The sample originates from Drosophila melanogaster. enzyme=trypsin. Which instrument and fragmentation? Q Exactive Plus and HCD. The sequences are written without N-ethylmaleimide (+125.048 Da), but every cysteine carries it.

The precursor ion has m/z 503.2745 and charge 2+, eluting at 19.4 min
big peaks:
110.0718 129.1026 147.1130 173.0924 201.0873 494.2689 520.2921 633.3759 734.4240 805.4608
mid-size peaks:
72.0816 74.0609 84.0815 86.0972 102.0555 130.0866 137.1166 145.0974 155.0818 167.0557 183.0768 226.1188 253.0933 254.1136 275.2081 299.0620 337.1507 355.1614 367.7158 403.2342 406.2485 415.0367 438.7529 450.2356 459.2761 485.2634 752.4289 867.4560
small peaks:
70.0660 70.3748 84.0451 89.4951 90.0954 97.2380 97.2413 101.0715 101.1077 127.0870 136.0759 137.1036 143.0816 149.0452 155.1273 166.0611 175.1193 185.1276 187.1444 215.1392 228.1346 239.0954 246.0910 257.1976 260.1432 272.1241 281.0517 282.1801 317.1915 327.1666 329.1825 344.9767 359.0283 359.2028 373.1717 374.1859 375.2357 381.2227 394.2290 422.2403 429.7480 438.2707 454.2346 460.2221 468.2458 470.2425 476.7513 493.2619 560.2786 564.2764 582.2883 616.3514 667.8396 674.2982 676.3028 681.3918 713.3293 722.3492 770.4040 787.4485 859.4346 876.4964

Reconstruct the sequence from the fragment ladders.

The precursor m/z of 503.2745 at charge 2+ translates to a neutral mass of 1004.534 Da.

We read the y series from the C-terminus, starting from water plus a proton (19.018):
y1 147.1130: +128.0952 = K
y2 275.2081: +128.0951 = K
y3 406.2485: +131.0404 = M
y4 520.2921: +114.0436 = N
y5 633.3759: +113.0838 = L/I
y6 734.4240: +101.0481 = T
y7 805.4608: +71.0368 = A
y8 876.4964: +71.0356 = A
Subtract the last y ion from the whole peptide (MH+): 129.05 = E

b fragments, read from the N-terminus, starting with one proton (1.007):
b2 201.0873: +200.0800 = a gap consistent with A + E
b3 272.1241: +71.0368 = A
b4 373.1717: +101.0476 = T
b 859.4346: +486.2629 = an unresolved gap
Interval from the last b ion to the full peptide (MH+ less H2O): 128.10 = K

The peptide assignment is EAATLNMKK, for which the calculated mass is 1004.532 Da. The mass differences alone cannot distinguish L from I.

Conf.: secure, 99%
Labelled peaks: parent-H2O++ (494.27); a2+ (173.09); y7+ (805.46); y5+ (633.38); y1+ (147.11); y6+ (734.42); y4+ (520.29); y1-H2O+ (129.10); b2+ (201.09); b4-H2O+ (355.16); y7++ (403.23); imm(L/I) (86.10); b2-H2O+ (183.08); y6++ (367.72); y8++ (438.75); imm(K-NH3) (84.08); y1-NH3+ (130.09); a1+ (102.06); y2+ (275.21); b3-H2O+ (254.11); imm(T) (74.06); y3+ (406.25); imm(E-H2O) (84.05); b5-H2O+ (468.25); y7-H2O++ (394.23); b3+ (272.12); internal TL-CO (187.14); internal TLN (329.18); internal MK (260.14); y8+ (876.50); internal TL (215.14); internal LN (228.13); b6-H2O+ (582.29); b7-H2O+ (713.33); y8-H2O++ (429.75); y5-NH3+ (616.35); b8+ (859.43); y5++ (317.19); internal NMK (374.19); internal NM (246.09); b4+ (373.17); internal AA (143.08); y7-H2O+ (787.45); internal TLNM (460.22); y2-H2O+ (257.20); imm(K) (101.11); y6-NH3++ (359.20)